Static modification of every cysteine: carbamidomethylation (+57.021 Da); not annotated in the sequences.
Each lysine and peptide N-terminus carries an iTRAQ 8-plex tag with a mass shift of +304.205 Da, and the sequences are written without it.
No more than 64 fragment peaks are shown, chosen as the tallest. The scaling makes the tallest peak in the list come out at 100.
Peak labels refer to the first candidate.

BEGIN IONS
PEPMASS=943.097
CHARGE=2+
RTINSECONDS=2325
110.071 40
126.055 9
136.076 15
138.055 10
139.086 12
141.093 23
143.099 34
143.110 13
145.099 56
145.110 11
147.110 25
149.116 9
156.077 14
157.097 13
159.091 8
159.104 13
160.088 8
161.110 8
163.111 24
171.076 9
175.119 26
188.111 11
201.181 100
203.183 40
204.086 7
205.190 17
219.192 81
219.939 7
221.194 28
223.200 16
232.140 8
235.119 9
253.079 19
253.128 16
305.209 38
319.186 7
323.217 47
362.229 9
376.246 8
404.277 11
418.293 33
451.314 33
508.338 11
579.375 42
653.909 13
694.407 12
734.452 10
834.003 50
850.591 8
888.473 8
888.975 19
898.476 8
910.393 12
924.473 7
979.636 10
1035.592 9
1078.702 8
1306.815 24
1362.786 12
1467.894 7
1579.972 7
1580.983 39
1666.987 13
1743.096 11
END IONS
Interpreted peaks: {"305.209": "whole tag", "418.293": "b1", "451.314": "y1", "508.338": "y2", "579.375": "y3", "653.909": "b6^2", "694.407": "y4", "734.452": "y8^2", "850.591": "b2", "979.636": "b3", "1035.592": "y7", "1078.702": "b4", "1306.815": "b6", "1467.894": "y8"}
Peptide call: IKEVIDAGK, very strong
Modifications: only the fixed ones | Chemical formula: C64[13C]21H149N20[15N]3O23 | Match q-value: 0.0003 | Protein match: Adenylate kinase 2, mitochondrial (C7M84_007681, A0A3R7PQF1) | Position in protein: 60-68

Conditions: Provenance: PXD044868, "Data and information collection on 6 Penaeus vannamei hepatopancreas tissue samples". Species sampled: Penaeus vannamei. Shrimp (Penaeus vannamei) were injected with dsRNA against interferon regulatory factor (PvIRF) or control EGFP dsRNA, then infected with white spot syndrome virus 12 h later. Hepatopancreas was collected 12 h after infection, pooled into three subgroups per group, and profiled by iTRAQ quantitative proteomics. The sample: material: hepatopancreas; treatment: white spot syndrome virus infection; time: 12 h post infection. Proteins were subjected to digestion with trypsin. The spectra were recorded on Q Exactive HF.